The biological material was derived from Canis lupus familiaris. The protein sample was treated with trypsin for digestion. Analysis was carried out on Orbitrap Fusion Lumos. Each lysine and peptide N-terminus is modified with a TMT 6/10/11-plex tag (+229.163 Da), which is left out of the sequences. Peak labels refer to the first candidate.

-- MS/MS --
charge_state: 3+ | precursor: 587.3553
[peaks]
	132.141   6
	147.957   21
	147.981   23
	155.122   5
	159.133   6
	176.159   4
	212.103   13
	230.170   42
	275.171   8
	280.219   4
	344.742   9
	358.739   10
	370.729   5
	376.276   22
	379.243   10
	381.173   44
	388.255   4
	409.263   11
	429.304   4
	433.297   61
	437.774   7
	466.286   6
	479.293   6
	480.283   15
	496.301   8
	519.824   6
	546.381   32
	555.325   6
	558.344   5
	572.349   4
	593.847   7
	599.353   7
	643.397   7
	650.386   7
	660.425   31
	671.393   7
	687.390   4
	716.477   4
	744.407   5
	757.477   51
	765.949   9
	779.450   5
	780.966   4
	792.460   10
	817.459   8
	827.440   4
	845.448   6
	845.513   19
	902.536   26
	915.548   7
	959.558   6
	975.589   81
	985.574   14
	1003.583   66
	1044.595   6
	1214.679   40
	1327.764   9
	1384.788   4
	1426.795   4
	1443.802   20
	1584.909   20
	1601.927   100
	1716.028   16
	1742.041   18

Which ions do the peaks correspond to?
[(376.276, "y1"), (433.297, "y2"), (546.381, "y3"), (660.425, "y4"), (757.477, "y5"), (379.243, "y5^2+"), (915.548, "y7"), (1044.595, "y8"), (716.477, "b2"), (358.739, "b2^2+"), (845.513, "b3"), (902.536, "b4"), (1003.583, "b5"), (1214.679, "b7"), (1327.764, "b8"), (1384.788, "b9"), (643.397, "y4-NH3"), (370.729, "y5-NH3^2+"), (985.574, "b5-H2O"), (975.589, "a5"), (212.103, "internal PN"), (230.170, "cleaved tag")]

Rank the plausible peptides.
KEEGTPNLGK, secure, 99%

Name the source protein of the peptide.
Ribosome-binding protein 1 (RRBP1, Q28298), residues 431 to 440.

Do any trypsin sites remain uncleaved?
1, namely after K1.